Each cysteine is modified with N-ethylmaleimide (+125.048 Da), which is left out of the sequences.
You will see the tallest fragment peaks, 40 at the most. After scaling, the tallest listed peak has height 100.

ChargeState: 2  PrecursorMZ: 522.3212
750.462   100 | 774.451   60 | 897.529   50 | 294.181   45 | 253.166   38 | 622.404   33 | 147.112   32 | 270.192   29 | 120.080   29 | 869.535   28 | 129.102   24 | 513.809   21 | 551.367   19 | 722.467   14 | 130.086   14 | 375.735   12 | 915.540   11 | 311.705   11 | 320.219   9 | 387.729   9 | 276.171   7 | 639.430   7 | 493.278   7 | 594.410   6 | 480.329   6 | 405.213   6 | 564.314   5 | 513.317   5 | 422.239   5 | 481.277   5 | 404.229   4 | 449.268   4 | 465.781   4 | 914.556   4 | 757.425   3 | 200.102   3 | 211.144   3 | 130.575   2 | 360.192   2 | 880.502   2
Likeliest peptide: LRPLAAQFK
Estimated confidence: 99%
Could also be: none
Mods: none
Precursor mass error: -0.9 ppm
Intensity explained: 95%
Backbone bonds with an ion: 7 of 8
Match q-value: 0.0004
Observed mass: 1042.628 Da
Peak annotations:
120.080: imm F
129.102: y1-H2O
130.086: y1-NH3
147.112: y1
200.102: internal AQ
211.144: internal PL
253.166: b2-NH3
270.192: b2
276.171: y2-H2O
294.181: y2
311.705: b6(2+)
375.735: b7(2+)
387.729: y7(2+)
404.229: y3-H2O
405.213: y3-NH3
422.239: y3
449.268: b8(2+)
465.781: y8(2+)
480.329: b4
481.277: internal PLAAQ
493.278: y4
513.317: parent-H2O(2+)
513.809: parent-NH3(2+)
551.367: b5
564.314: y5
594.410: a6
622.404: b6
722.467: a7
750.462: b7
757.425: y7-NH3
774.451: y7
869.535: a8
880.502: b8-NH3
897.529: b8

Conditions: Species in the dataset: Yarrowia lipolytica and Rhodotorula toruloides. Sample details: strain: IFO0880; material: cells; method: label-free data-dependent acquisition, Orbitrap Fusion Lumos. The proteins were cleaved with trypsin. Ion dissociation was performed by HCD.